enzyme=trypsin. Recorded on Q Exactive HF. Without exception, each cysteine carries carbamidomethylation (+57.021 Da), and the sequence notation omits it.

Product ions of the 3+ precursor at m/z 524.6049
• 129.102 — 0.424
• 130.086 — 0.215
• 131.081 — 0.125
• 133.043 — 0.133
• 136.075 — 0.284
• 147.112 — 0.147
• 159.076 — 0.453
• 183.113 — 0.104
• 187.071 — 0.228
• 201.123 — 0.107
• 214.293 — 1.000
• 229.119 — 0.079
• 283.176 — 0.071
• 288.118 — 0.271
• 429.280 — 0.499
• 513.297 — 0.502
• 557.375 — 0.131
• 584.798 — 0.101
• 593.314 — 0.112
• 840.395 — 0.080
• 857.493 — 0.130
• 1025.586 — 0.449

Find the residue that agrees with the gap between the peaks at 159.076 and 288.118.
Gap 129.042: glutamate (E), residue mass 129.043.

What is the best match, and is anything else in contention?
TGEVCPANWKPGKK
Confidence in the match: 99%

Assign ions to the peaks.
y1 147.112 | y4 429.280 | y5 557.375 | y7 857.493 | y9 1025.586 | y9++ 513.297 | y10++ 593.314 | b2 159.076 | b3 288.118 | y1-H2O 129.102 | y1-NH3 130.086 | y10-NH3++ 584.798 | a2 131.081 | int GE 187.071 | int EV-CO 201.123 | int EV 229.119 | int KPG 283.176 | immonium C(cam) 133.043

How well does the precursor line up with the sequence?
The mass error is +0.2 ppm, as the calculated m/z is 524.6048.

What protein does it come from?
Alkyl hydroperoxide reductase C (NAMH_0546, B9L8K4, Nautilia profundicola), residues 194 to 207.